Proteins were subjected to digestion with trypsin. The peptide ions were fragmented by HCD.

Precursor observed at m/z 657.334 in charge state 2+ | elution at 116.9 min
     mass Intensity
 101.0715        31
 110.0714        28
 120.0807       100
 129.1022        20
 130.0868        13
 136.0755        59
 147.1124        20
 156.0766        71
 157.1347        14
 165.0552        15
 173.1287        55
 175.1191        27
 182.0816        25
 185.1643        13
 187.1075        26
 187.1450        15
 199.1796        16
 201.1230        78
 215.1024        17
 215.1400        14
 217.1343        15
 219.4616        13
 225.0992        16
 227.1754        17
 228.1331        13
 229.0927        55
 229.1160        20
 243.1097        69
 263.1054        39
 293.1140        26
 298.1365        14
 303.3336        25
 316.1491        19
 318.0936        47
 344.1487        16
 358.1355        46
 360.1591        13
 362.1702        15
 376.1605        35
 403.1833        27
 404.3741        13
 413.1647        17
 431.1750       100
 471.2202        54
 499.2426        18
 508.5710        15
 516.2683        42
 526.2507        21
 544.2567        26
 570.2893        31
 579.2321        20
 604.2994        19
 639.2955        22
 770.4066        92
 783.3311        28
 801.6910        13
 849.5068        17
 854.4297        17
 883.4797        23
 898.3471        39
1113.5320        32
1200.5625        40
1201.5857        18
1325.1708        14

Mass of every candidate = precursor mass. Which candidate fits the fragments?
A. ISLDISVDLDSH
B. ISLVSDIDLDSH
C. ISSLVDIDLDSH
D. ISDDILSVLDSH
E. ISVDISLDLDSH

Candidate D: ISDDILSVLDSH.

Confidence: 0.99
Ions assigned:
| m/z | ion |
|---|---|
| 156.0766 | y1 |
| 243.1097 | y2 |
| 358.1355 | y3 |
| 471.2202 | y4 |
| 570.2893 | y5 |
| 770.4066 | y7 |
| 883.4797 | y8 |
| 1113.5320 | y10 |
| 1200.5625 | y11 |
| 201.1230 | b2 |
| 316.1491 | b3 |
| 431.1750 | b4 |
| 544.2567 | b5 |
| 225.0992 | y2-H2O |
| 298.1365 | b3-H2O |
| 413.1647 | b4-H2O |
| 526.2507 | b5-H2O |
| 173.1287 | a2 |
| 403.1833 | a4 |
| 516.2683 | a5 |
| 187.1075 | internal SV |
| 199.1796 | internal IL-CO |
| 227.1754 | internal IL |
| 229.1160 | internal DI |
| 318.0936 | internal SDD |
| 110.0714 | imm H |